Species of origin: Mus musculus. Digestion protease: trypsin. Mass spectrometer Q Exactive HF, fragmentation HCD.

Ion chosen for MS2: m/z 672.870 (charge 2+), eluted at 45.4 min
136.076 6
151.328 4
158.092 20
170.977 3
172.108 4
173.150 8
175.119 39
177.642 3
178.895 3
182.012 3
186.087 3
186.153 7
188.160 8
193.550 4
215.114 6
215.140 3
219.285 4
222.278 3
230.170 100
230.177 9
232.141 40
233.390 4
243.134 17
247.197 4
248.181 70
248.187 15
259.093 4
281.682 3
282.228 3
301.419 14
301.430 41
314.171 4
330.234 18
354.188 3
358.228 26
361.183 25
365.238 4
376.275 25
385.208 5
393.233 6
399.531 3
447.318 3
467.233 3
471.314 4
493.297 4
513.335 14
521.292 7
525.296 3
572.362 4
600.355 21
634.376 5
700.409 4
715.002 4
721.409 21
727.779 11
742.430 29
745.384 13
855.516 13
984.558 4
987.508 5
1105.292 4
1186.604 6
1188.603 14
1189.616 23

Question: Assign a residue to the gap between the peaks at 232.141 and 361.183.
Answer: The separation is 129.042, consistent with glutamate (E) at residue mass 129.043.

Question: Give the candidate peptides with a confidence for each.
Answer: [TMT6plex]-QLEAALEEGR
Conf.: 0.99

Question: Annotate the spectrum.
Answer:
- y1, 175.119
- y2, 232.141
- y3, 361.183
- y7, 745.384
- y9, 987.508
- b1, 358.228
- b2, 471.314
- b3, 600.355
- b5, 742.430
- b6, 855.516
- b7, 984.558
- y1-17, 158.092
- y2-17, 215.114
- a1, 330.234
- a3, 572.362
- internal-LEA, 314.171
- internal-LEAA, 385.208
- cleaved tag, 230.170

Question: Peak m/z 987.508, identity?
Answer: For m/z 987.508, the assignment is y9: the last 9 residues (LEAALEEGR), charge 1+.